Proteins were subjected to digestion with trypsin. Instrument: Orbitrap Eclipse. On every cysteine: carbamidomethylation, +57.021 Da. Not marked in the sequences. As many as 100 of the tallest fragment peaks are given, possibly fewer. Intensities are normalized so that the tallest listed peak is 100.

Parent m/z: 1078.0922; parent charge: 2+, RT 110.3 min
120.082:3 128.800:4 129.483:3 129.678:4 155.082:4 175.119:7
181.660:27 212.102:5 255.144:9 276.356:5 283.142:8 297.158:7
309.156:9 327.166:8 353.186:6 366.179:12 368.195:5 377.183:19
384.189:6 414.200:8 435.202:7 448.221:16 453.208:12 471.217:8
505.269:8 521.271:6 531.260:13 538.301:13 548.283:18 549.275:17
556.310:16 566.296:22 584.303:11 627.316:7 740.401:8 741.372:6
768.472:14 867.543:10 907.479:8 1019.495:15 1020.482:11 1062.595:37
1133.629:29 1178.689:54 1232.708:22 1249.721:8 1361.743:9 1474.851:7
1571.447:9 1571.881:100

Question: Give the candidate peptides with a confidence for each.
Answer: GPGATSIPLEVAPFTLVGATTR
Estimated probability: 99%

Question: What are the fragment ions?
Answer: 120.082 [F immonium] | 155.082 [b2] | 175.119 [y1] | 212.102 [b3] | 255.144 [a4] | 283.142 [b4] | 327.166 [int PGAT] | 366.179 [b5-H2O] | 384.189 [b5] | 414.200 [int PGATS] | 453.208 [b6-H2O] | 471.217 [b6] | 505.269 [y5] | 556.310 [a7] | 566.296 [b7-H2O] | 584.303 [b7] | 1062.595 [y10] | 1133.629 [y11] | 1232.708 [y12] | 1361.743 [y13] | 1571.881 [y15]

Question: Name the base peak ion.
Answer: The ion observed at m/z 1571.881 is y15. It represents the last 15 residues (PLEVAPFTLVGATTR), charge 1+.

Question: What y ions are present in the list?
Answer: y1, y5, y10, y11, y12, y13 and y15.

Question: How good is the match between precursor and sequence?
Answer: Calculation gives m/z 1078.0915, hence an error of +0.6 ppm.

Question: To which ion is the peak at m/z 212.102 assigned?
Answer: The signal at m/z 212.102 corresponds to b3, namely the first 3 residues (GPG), charge 1+.